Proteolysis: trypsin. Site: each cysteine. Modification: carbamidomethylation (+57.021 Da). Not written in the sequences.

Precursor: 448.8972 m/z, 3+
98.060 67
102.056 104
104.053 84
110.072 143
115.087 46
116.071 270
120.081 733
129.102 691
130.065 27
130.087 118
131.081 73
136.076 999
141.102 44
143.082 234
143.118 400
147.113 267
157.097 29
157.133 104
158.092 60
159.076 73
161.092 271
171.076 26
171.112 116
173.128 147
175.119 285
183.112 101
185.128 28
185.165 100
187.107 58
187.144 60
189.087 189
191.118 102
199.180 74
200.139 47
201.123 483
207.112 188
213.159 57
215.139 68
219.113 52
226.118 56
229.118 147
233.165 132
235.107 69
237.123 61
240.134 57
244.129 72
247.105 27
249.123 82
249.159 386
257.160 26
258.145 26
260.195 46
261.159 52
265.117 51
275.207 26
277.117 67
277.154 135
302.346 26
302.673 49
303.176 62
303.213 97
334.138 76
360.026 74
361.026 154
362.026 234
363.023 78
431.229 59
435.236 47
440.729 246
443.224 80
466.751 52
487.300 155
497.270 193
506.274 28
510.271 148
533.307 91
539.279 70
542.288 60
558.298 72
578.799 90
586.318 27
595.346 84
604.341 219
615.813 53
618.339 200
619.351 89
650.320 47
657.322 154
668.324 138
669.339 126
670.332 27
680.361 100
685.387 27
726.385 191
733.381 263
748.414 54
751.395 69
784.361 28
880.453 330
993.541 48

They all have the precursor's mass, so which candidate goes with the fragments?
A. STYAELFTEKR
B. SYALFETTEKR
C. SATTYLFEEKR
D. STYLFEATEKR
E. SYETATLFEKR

D, which is STYLFEATEKR.

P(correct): 0.99
Identified fragments:
immonium Y	136.076
immonium F	120.081
y7	880.453
y1	175.119
a2	161.092
y6	733.381
y7²⁺	440.729
y5	604.341
y8²⁺	497.270
b2	189.087
immonium E	102.056
y2	303.213
y4	533.307
y9²⁺	578.799
precursor-NH3³⁺	443.224
b3-H2O	334.138
y1-NH3	158.092
y5²⁺	302.673
y8	993.541
b2-H2O	171.076